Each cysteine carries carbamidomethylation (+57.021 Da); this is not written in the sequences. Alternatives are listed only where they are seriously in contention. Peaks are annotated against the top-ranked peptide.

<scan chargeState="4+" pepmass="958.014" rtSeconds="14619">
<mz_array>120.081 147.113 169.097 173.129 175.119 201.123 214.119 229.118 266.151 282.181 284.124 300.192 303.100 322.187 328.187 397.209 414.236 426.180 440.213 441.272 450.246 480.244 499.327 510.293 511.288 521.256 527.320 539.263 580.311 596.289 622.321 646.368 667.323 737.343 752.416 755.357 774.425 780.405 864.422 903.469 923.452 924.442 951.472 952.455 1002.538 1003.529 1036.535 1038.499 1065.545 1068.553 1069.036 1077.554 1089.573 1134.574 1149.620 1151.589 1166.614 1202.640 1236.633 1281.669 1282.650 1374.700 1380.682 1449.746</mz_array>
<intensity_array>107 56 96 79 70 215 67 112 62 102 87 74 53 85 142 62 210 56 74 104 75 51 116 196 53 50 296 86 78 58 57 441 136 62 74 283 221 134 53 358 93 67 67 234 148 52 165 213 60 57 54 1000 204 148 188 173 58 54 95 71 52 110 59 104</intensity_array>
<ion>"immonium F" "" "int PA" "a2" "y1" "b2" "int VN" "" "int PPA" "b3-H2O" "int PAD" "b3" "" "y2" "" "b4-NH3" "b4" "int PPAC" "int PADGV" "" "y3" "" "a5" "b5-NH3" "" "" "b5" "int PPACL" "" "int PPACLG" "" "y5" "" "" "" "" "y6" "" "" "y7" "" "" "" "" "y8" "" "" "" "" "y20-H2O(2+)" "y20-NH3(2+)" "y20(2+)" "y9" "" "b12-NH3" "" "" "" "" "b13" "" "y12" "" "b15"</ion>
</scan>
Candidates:
#1 SLVNIPADGVTVDPALLPPACLGALGDLSVEQPVQFR (highly likely)
Mods: only the fixed ones
Molecular formula: C171H278N44O53S
Protein's organism: Homo sapiens
Measured neutral mass: 3828.027 Da
Residues whose order the peaks leave open: S1-L2, P6-D13, P14-A15, P18-L25, G26-L28, P33-V34
Probable co-eluting peptide: DLVLLSEIEVAQANDIISSTEISSAEK [z=3] - y1 147.113, b2 229.118, b3 328.187, b4 441.272, y5 521.256, y10 1038.499

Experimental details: Species: Homo sapiens. The proteins had been digested by trypsin. Fragmentation method: HCD.